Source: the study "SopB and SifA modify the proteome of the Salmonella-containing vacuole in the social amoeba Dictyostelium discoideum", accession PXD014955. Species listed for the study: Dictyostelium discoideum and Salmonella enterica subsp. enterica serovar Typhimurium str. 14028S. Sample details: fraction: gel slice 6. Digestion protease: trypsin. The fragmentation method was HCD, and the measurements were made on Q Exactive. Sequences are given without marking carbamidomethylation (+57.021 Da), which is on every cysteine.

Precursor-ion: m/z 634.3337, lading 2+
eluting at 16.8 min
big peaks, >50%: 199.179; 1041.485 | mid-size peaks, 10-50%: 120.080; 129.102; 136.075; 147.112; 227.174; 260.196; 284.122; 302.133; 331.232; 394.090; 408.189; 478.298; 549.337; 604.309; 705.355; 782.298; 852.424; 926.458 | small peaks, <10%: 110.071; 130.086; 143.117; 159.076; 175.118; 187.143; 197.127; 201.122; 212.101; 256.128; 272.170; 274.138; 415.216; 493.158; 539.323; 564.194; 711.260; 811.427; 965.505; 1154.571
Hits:
1. LIDDM[Dioxidation]VAFALK, 85%
2. something unlisted, 15%
Modified residues: dioxidation on M5; Precursor mass error: -0.1 ppm; Share of listed intensity explained: 59%; Bond coverage: 9 of 10; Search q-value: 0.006; Order not fixed by the main ion series: M5-V6
Ions assigned:
199.179 → a2
1041.485 → y9
120.080 → immonium F
147.112 → y1
227.174 → b2
394.090 → internal DDM[Dioxidation]
129.102 → y1-H2O
926.458 → y8
549.337 → y5
331.232 → y3
478.298 → y4
260.196 → y2
130.086 → y1-NH3
1154.571 → y10
493.158 → internal DDM[Dioxidation]V
811.427 → y7